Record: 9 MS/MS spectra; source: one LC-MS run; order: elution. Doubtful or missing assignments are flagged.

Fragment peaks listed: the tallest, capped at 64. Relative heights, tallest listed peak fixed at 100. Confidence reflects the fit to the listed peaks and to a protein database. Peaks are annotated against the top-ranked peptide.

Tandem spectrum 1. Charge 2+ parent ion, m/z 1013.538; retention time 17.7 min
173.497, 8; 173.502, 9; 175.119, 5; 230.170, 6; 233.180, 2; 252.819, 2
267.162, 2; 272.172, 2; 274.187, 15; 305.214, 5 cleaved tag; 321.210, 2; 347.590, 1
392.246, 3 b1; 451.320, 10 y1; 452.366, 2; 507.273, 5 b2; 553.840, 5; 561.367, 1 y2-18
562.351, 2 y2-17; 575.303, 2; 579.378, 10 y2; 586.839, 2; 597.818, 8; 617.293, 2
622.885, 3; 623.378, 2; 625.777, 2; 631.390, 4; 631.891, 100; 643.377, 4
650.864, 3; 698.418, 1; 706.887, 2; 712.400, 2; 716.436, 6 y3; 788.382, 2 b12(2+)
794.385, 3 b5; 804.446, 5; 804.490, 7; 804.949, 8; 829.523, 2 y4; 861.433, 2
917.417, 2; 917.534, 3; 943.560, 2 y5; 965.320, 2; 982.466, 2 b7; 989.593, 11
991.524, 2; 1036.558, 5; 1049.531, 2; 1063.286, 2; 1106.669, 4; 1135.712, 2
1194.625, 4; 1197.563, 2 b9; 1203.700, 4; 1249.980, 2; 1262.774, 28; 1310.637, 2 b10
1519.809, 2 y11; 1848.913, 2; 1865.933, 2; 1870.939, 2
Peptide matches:
1. (tmtpro)-SDGTETSTNLHQK(tmtpro) (0.99)
Formula: C72[13C]14H142N20[15N]4O31
Residues the ladder does not order: G3-E5, T6-S7

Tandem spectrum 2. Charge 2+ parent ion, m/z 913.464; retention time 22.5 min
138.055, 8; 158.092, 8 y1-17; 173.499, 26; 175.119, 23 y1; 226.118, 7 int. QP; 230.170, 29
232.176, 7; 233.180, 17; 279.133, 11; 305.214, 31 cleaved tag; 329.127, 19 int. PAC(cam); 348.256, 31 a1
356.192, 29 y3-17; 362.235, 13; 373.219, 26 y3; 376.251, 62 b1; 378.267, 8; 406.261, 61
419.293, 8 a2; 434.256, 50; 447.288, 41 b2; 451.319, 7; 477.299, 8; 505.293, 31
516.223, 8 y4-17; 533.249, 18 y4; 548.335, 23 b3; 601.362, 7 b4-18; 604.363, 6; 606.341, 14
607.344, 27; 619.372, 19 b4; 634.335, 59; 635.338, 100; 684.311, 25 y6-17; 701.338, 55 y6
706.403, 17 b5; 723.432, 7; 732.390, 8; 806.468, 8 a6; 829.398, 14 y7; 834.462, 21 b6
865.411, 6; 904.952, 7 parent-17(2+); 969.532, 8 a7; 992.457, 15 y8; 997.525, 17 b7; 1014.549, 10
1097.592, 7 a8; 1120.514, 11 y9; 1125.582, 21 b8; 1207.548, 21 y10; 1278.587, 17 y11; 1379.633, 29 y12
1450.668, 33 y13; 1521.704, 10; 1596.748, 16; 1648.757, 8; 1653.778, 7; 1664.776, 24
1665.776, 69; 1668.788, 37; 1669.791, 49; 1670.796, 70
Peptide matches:
1. (tmtpro)-AATASQYQPAC(cam)PTR (0.99)
Formula: C71[13C]7H125N21[15N]2O25S
Residues the ladder does not order: P9-A10, P12-T13

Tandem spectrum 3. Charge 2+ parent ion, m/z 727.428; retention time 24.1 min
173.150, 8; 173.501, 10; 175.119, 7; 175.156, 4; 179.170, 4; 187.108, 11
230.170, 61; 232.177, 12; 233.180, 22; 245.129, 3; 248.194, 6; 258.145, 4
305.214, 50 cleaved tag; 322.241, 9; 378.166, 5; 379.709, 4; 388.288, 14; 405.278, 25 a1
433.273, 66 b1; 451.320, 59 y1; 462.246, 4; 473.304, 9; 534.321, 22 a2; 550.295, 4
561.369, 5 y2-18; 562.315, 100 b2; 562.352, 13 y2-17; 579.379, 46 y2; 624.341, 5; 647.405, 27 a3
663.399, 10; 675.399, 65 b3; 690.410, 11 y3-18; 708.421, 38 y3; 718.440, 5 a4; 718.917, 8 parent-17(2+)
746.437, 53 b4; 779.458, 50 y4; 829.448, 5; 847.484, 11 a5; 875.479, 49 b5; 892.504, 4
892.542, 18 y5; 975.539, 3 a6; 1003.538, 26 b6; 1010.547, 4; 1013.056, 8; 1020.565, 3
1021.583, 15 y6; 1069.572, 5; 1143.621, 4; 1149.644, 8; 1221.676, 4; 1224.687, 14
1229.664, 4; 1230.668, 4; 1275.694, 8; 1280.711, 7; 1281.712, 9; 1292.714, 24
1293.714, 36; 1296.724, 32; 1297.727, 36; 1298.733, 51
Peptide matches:
1. (tmtpro)-QELAEQK(tmtpro) (0.55)
2. (tmtpro)-QEIAEQK(tmtpro) (0.35)
The I/L forms fit the peaks equally well.

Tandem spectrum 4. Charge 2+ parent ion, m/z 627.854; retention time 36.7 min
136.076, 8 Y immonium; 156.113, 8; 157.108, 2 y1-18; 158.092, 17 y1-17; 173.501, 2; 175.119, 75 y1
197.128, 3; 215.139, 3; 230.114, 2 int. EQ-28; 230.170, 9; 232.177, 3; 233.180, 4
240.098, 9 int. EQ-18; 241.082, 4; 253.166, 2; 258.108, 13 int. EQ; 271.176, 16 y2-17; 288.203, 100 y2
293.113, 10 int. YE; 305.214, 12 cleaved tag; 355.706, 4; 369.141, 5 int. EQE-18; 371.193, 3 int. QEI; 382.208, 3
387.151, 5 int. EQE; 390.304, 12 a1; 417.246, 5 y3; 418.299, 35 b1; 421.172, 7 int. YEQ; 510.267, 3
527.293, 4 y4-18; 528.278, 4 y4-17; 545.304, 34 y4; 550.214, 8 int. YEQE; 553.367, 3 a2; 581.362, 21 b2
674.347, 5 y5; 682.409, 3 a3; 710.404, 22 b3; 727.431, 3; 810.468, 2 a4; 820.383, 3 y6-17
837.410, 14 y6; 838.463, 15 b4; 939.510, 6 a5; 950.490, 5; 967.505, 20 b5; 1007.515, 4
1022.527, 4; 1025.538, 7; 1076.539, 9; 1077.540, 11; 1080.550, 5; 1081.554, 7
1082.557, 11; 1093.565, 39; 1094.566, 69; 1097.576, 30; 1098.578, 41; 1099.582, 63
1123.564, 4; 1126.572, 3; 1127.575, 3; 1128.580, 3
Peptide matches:
1. (tmtpro)-LYEQEIR (0.55)
2. (tmtpro)-IYQEEIR (0.05)

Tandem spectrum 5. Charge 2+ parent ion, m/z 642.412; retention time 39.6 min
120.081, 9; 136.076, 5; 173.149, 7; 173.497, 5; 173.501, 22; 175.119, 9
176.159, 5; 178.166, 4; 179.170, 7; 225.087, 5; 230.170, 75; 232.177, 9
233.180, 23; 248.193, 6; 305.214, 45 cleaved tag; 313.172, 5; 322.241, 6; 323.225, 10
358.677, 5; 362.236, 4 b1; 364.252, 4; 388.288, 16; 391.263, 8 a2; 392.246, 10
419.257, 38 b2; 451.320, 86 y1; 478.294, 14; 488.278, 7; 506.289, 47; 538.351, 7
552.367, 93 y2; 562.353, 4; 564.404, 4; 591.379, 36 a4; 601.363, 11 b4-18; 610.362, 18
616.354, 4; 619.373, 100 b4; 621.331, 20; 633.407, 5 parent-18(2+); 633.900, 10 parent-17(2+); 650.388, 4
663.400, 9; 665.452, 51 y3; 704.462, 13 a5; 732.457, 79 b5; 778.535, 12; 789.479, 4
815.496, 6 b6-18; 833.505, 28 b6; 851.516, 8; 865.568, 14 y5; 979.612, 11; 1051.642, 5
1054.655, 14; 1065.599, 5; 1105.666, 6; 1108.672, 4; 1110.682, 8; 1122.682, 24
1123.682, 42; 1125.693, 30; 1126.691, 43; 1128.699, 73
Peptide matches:
1. (tmtpro)-GGVTITK(tmtpro) (0.45)

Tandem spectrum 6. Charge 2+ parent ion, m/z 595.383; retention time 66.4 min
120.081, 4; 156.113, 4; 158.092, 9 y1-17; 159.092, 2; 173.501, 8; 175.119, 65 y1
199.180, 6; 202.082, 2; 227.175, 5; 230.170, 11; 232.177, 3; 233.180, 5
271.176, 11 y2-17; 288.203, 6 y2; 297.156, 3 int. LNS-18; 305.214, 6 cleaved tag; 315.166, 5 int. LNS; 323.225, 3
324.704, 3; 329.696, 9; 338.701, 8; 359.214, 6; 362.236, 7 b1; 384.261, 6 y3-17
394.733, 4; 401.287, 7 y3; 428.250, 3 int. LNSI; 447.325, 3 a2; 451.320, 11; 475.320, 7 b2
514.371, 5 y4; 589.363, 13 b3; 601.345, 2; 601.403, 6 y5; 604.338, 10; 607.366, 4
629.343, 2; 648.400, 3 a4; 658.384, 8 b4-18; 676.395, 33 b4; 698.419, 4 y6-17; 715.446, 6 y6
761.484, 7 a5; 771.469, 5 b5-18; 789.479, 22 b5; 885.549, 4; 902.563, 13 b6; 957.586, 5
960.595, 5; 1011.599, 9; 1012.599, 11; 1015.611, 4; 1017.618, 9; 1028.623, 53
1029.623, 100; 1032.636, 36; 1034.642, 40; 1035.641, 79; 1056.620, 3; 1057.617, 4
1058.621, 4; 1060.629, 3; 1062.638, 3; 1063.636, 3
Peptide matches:
1. (tmtpro)-GLNSIILR (0.75)

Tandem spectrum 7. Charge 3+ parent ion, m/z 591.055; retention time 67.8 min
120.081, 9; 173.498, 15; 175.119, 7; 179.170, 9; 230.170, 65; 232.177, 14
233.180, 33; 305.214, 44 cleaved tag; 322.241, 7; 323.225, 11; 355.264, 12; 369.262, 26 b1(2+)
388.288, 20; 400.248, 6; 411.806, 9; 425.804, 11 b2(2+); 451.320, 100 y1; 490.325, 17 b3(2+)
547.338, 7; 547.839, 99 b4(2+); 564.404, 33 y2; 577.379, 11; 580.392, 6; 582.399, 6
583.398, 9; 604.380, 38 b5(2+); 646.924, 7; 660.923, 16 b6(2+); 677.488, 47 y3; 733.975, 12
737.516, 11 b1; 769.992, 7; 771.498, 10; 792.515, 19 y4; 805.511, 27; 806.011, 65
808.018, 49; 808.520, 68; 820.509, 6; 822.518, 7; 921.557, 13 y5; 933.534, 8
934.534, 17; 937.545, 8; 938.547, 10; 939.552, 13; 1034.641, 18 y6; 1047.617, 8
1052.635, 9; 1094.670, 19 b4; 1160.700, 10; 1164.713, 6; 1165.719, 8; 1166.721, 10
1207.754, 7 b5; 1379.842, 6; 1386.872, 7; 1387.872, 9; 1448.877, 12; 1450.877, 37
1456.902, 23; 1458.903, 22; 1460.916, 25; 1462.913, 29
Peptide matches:
1. (tmtpro)-K(tmtpro)IEDLIK(tmtpro) (0.80)
2. (tmtpro)-K(tmtpro)IEDILK(tmtpro) (0.15)
The I/L forms fit the peaks equally well.

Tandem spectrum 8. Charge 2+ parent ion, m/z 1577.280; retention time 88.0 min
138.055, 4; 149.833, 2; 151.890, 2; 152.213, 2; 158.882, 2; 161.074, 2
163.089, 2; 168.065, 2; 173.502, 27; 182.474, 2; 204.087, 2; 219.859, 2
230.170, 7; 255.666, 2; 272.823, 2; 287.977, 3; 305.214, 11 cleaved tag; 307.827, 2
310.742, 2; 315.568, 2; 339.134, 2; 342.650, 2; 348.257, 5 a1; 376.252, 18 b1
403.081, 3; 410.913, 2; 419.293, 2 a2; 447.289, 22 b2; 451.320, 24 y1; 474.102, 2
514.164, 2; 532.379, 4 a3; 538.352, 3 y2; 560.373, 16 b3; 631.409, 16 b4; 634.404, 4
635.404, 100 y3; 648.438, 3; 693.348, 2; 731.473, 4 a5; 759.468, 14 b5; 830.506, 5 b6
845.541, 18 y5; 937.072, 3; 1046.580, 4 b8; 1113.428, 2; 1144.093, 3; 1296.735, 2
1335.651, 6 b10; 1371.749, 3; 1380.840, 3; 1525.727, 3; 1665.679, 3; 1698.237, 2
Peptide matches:
1. (tmtpro)-AALAQATDC(cam)EVEQWNSDDPIPSK(tmtpro) (0.98)
Formula: C123[13C]14H215N31[15N]4O47S
Residues the ladder does not order: T7-D8, C9-E10, V11-D18, P19-I20

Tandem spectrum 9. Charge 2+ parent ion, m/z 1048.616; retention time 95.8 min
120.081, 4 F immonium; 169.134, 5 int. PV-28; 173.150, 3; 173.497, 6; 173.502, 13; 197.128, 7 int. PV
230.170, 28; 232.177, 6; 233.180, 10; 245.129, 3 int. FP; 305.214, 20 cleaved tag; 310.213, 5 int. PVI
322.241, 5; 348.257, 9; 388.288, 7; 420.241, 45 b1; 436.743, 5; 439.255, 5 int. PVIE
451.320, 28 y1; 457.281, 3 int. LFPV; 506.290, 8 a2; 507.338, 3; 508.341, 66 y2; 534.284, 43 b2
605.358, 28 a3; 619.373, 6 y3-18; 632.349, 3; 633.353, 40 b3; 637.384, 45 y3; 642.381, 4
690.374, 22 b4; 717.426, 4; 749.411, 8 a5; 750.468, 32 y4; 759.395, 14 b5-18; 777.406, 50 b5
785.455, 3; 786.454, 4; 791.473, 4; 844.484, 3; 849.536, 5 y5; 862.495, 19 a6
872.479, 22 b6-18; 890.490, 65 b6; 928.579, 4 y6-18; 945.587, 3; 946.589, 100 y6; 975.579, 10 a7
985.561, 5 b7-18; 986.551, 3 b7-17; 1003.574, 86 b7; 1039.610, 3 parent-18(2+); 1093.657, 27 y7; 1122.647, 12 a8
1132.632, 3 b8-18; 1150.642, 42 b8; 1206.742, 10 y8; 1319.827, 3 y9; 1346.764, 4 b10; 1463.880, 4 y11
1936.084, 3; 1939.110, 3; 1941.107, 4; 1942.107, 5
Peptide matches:
1. (tmtpro)-DNVGSLLFPVIEGK(tmtpro) (0.99)
Formula: C84[13C]14H160N18[15N]4O27
Residues the ladder does not order: none

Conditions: The sample derives from Rattus norvegicus. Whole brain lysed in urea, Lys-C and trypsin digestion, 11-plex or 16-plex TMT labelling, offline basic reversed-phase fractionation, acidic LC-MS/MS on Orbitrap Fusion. The sample: material: whole brain. enzyme=trypsin. Tandem mass spectra were obtained on Orbitrap Fusion by means of HCD fragmentation.